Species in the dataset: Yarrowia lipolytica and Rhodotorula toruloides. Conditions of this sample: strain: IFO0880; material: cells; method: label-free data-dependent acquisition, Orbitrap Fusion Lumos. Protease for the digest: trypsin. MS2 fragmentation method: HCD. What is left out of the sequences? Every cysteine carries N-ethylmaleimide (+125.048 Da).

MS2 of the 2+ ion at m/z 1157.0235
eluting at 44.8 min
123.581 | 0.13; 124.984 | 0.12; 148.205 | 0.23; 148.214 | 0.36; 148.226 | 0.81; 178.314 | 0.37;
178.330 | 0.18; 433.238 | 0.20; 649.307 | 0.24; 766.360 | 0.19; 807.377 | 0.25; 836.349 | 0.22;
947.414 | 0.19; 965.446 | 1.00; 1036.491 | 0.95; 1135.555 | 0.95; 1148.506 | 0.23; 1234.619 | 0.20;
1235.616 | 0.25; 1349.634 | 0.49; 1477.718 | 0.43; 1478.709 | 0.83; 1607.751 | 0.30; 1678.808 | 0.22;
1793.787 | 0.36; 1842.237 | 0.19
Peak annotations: y4 (433.238), y6 (649.307), y8 (807.377), y10 (965.446), y11 (1036.491), y12 (1135.555), y13 (1234.619), y14 (1349.634), y16 (1477.718), b8 (836.349), precursor-NH3++ (1148.506), y13 isotope (1235.616)
First choice: SFSQADAEGADVVAGTSASEQSAK
Reliability: very likely
Elemental formula: C94H149N27O41 | Monoisotopic mass: 2312.0404 Da | Explained intensity: 55% | Bonds covered: 9 of 23 | Residues the ladder does not order: S1-E8, G9-A10, G15-T16, S17-A18, S19-E20, Q21-K24